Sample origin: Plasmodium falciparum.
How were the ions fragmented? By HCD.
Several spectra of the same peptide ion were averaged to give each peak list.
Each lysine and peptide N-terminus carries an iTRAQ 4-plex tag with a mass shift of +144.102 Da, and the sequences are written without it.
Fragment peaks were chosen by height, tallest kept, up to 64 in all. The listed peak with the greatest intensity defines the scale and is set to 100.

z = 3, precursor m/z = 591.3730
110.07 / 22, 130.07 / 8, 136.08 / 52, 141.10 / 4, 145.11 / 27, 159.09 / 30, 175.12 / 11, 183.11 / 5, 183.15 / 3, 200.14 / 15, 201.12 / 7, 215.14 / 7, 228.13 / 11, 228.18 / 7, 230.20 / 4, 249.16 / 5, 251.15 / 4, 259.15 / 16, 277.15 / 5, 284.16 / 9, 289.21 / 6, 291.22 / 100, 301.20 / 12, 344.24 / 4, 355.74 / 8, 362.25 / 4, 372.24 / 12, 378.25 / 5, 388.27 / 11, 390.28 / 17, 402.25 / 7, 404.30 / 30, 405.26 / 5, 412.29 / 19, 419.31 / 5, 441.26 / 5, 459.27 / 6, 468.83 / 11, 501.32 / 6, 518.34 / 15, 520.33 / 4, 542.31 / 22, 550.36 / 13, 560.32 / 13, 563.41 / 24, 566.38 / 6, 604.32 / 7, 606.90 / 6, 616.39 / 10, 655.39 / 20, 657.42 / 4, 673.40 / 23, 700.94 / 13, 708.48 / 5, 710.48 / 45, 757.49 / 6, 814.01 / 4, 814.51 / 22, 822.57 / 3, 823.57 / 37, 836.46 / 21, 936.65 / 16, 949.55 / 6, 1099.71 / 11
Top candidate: NISTLYIIFKK
Probability correct: 0.99
Runners-up: nothing close
Monoisotopic mass: 1771.0973 Da
Share of listed intensity explained: 65%
Cleavages seen: 10 of 10
Stretches of unproven order: none
Identified fragments:
y1	291.22
Y immonium	136.08
y3	710.48
y4	823.57
whole tag	145.11
y2	563.41
b5	673.40
b4-H2O	542.31
b6	836.46
b5-H2O	655.39
y4(2+)	412.29
b1	259.15
y5	936.65
y6(2+)	550.36
b4	560.32
y9(2+)	700.94
b2	372.24
y6	1099.71
y5(2+)	468.83
y3(2+)	355.74
internal-IS	201.12
internal-TL	215.14
b3	459.27
y10(2+)	757.49
y7(2+)	606.90
b7	949.55
internal-LY-CO	249.16
internal-LY	277.15
internal-IS-H2O	183.11
b3-H2O	441.26
y8(2+)	657.42
a2	344.24